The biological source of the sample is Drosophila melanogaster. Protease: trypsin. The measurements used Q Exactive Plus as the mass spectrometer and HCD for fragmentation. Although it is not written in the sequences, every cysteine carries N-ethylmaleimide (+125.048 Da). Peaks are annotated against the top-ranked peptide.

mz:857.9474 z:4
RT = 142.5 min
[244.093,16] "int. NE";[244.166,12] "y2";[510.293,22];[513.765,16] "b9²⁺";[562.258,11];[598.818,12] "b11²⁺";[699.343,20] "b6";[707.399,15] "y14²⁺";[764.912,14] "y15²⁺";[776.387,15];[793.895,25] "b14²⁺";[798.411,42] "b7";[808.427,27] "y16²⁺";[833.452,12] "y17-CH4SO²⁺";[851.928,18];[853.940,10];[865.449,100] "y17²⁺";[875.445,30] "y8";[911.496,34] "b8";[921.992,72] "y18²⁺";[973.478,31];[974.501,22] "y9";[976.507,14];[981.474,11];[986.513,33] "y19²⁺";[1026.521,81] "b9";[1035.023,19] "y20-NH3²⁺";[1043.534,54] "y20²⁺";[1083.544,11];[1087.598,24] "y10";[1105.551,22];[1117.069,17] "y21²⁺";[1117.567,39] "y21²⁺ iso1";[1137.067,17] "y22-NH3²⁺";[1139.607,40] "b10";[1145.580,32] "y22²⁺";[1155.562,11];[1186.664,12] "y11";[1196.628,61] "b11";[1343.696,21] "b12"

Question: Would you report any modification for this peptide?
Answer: Yes. On the peptide: oxidation on M27.

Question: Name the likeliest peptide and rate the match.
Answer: GNERLEVIDLGFNEINSDGGLVLVNAM(ox)GNKPK, probability 99%